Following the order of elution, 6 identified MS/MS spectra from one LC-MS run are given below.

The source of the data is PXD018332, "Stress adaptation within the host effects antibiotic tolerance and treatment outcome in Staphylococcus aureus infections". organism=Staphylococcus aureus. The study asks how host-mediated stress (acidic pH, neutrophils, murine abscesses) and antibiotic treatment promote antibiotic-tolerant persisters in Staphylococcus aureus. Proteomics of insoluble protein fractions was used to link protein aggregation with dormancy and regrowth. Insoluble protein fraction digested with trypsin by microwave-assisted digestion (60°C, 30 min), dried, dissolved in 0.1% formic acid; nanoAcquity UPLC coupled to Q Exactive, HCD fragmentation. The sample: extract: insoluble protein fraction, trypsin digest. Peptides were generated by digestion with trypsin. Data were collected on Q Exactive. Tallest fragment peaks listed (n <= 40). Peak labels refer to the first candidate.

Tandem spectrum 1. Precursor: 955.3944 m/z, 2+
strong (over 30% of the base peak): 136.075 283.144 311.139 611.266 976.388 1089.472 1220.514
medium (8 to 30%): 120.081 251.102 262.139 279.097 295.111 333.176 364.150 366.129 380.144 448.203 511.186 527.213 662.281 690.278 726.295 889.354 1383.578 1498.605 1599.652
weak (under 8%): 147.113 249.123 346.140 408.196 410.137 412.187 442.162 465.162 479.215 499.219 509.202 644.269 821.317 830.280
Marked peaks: y1 +K at 147.113, y2 +D at 262.139, y3 +A at 333.176, y4 +D at 448.203, y5 +Y at 611.266, y6 +D at 726.295, y7 +Y at 889.354, y8 +S at 976.388, y9 +L at 1089.472, y10 +M at 1220.514, y11 +Y at 1383.578, y12 +D at 1498.605, y13 +T at 1599.652, b2 +YF at 311.139, b3 +T at 412.187, b4 +D at 527.213, b5 +Y at 690.278, b6 +M at 821.317, b4-H2O at 509.202, a2 at 283.144, a4 at 499.219, a5 at 662.281, int(FT) at 249.123, int(SY) at 251.102, int(DY) at 279.097, int(YM) at 295.111, int(FTD-H2O) at 346.140, int(FTD) at 364.150, int(SYD) at 366.129, int(TDY) at 380.144, int(YML) at 408.196, int(DYM) at 410.137, int(YDY) at 442.162, int(DYDA) at 465.162, int(LSYD) at 479.215, int(TDYM) at 511.186, imm F at 120.081, imm Y at 136.075
Best hit: YFTDYMLSYDYDADK, 99%
Chemical formula: C88H116N16O30S
Monoisotopic mass: 1908.7764 Da
Protein: Probable branched-chain-amino-acid aminotransferase (ilvE, P63512)

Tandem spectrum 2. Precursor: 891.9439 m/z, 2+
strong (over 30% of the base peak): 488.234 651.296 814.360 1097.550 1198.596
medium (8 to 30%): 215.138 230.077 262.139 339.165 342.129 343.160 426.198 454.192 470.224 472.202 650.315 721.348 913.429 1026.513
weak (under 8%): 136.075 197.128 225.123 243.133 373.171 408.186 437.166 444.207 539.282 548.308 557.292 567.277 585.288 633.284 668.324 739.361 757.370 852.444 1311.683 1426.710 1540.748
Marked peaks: y2 +DK at 262.139, y4 +PE at 488.234, y5 +Y at 651.296, y6 +Y at 814.360, y7 +V at 913.429, y8 +L at 1026.513, y9 +A at 1097.550, y10 +T at 1198.596, y11 +L at 1311.683, y12 +D at 1426.710, y13 +N at 1540.748, b2 +EL at 243.133, b4 +ND at 472.202, b5 +L at 585.288, b7 +TA at 757.370, y3-H2O at 373.171, y4-H2O at 470.224, y5-H2O at 633.284, b2-H2O at 225.123, b3-H2O at 339.165, b4-H2O at 454.192, b5-H2O at 567.277, b6-H2O at 668.324, b7-H2O at 739.361, b8-H2O at 852.444, a2 at 215.138, a4 at 444.207, a5 at 557.292, int(ND) at 230.077, int(PED) at 342.129, int(LND) at 343.160, int(VYY) at 426.198, int(LVYY) at 539.282, imm Y at 136.075
Best hit: ELNDLTALVYYPEDK, 99%
Chemical formula: C81H123N17O28
Monoisotopic mass: 1781.8723 Da
Protein: Fructose-1,6-bisphosphatase class 3 (fbp, Q99RB9)

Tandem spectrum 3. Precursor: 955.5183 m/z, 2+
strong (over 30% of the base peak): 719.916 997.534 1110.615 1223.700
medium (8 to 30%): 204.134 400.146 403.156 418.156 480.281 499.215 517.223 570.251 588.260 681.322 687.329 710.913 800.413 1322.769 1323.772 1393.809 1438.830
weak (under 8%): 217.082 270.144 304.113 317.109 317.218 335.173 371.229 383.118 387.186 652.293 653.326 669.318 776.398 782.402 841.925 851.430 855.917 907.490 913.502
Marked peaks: y2 +GK at 204.134, y3 +L at 317.218, y4 +Y at 480.281, y9 at 997.534, y10 +L at 1110.615, y11 +L at 1223.700, y12 +V at 1322.769, y13 +A at 1393.809, b3 +NSD at 317.109, b4 +T at 418.156, b5 +V at 517.223, b6 +A at 588.260, b7 +V at 687.329, b8 +L at 800.413, b9 +L at 913.502, b4-H2O at 400.146, b5-H2O at 499.215, b6-H2O at 570.251, b7-H2O at 669.318, b8-H2O at 782.402, int(DT) at 217.082, int(PAT) at 270.144, int(SDT) at 304.113, int(TVAV) at 371.229, int(DTVA) at 387.186, int(PATTFY) at 681.322
Best hit: NSDTVAVLLPATTFYLGK, 99%
Chemical formula: C88H140N20O27
Monoisotopic mass: 1909.0197 Da
Protein: Imidazolonepropionase (hutI, P64417)

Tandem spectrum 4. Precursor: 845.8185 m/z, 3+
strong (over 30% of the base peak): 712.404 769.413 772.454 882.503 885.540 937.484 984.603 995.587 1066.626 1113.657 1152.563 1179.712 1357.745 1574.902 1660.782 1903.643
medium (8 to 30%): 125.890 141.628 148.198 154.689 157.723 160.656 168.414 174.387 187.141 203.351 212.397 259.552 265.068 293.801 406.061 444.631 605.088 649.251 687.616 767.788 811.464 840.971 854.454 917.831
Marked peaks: y8 at 772.454, y9 +L at 885.540, y10 +V at 984.603, y11 +E at 1113.657, b7 at 811.464, b8 +A at 882.503, b9 +L at 995.587, b10 +A at 1066.626, b11 +I at 1179.712
Best hit: KVVQDQIALAINEEVLALEAAGIK, 90%
Chemical formula: C113H195N29O36
Monoisotopic mass: 2534.4320 Da
Protein: 5-methyltetrahydropteroyltriglutamate--homocysteine methyltransferase (metE, P65342)

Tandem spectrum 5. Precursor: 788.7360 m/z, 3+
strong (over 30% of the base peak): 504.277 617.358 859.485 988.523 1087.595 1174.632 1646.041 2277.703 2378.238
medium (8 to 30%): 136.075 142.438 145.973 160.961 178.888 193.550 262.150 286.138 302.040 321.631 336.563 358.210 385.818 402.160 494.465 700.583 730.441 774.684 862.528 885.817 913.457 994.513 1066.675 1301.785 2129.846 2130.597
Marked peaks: y2 +SR at 262.150, y4 +EL at 504.277, y5 +I at 617.358, y6 +L at 730.441, y7 +E at 859.485, y8 +E at 988.523, y9 +V at 1087.595, y10 +S at 1174.632, b4 at 402.160, b9 at 913.457, y3-NH3 at 358.210, int(GLD) at 286.138, imm Y at 136.075
Best hit: SANEIGLDLNYSVEELIELSR, 99%
Chemical formula: C102H166N26O38
Monoisotopic mass: 2363.1856 Da
Protein: D-alanine aminotransferase (dat, P63511)

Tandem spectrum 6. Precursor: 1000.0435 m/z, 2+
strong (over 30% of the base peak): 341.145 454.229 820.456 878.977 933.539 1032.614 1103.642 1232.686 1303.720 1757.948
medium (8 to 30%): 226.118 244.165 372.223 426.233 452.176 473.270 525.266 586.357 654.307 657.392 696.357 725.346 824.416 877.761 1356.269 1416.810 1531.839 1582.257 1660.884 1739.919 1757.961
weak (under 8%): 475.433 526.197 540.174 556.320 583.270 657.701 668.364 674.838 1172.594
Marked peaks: y2 +PK at 244.165, y3 +Q at 372.223, y4 +T at 473.270, y5 +L at 586.357, y6 +A at 657.392, y7 +Y at 820.456, y8 +L at 933.539, y9 +V at 1032.614, y10 +A at 1103.642, y11 +E at 1232.686, y12 +A at 1303.720, y13 +I at 1416.810, y14 +D at 1531.839, y16^2 +PQ at 878.977, b5 at 583.270, b6 +I at 696.357, y16-NH3 at 1739.919, a6 at 668.364, int(PQ) at 226.118, int(PQD) at 341.145, int(PQDI) at 454.229, int(PQDIA) at 525.266, int(PQDIAE) at 654.307
Best hit: LEPQDIAEAVLYALTQPK, 99%
Chemical formula: C91H147N21O29
Monoisotopic mass: 1998.0674 Da